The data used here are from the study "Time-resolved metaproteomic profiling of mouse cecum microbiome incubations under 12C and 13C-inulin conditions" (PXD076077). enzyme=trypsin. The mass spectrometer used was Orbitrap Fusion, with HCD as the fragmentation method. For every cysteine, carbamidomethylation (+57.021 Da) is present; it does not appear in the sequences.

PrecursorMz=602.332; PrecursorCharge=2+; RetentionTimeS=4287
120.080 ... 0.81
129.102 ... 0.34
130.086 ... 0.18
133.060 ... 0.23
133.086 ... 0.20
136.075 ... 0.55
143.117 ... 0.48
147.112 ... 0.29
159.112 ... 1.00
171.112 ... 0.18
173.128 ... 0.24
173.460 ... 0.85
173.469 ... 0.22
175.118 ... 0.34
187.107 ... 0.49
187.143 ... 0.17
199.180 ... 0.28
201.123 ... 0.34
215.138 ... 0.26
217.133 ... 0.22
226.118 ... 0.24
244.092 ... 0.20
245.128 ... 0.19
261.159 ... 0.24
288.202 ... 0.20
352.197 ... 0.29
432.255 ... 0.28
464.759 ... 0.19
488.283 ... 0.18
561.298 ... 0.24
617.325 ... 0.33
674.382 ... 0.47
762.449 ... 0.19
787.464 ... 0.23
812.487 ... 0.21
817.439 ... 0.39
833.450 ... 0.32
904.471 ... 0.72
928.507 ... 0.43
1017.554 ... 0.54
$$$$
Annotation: y1 +R (175.12); y2 +L (288.20); y4 +AE (488.28); y5 +E (617.33); y7 +SL (817.44); y8 +S (904.47); y9 +L (1017.55); b2 +SV (187.11); a2 (159.11)
Top candidate: SVLSSLEAELR [0.99]
PTMs: none
Elemental formula: C51H90N14O19
Explained intensity: 30%
Cleavages seen: 7 of 10
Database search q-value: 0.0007
Residues whose order the peaks leave open: S1-V2, S5-L6, A8-E9